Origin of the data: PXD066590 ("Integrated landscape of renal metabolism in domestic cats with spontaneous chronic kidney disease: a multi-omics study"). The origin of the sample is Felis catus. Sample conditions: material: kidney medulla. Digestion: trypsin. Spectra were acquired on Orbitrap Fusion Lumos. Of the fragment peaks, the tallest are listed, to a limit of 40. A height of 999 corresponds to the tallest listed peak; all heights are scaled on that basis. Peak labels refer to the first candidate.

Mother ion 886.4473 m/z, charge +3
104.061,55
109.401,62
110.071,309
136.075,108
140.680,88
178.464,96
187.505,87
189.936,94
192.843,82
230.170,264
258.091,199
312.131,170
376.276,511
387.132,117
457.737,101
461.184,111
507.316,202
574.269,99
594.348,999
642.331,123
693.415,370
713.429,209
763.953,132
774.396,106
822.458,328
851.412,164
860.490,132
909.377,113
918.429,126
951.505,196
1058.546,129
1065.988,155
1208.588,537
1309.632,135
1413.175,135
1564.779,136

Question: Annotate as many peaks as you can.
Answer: 376.276 is y1, 507.316 is y2, 594.348 is y3, 693.415 is y4, 822.458 is y5, 951.505 is y6, 1208.588 is y8, 1309.632 is y9, 851.412 is y13 2+, 461.184 is b5, 574.269 is b6, 312.131 is b4-H2O, 258.091 is internal PC(cam), 387.132 is internal PC(cam)E, 110.071 is H immonium, 230.170 is cleaved tag

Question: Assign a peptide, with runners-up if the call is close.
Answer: AGSNMLLIGVHGPTTPC(cam)EEVSMK(tmt), probability 0.99

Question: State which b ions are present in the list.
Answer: b5 and b6.

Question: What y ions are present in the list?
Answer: y1, y2, y3, y4, y5, y6, y8, y9 and y13.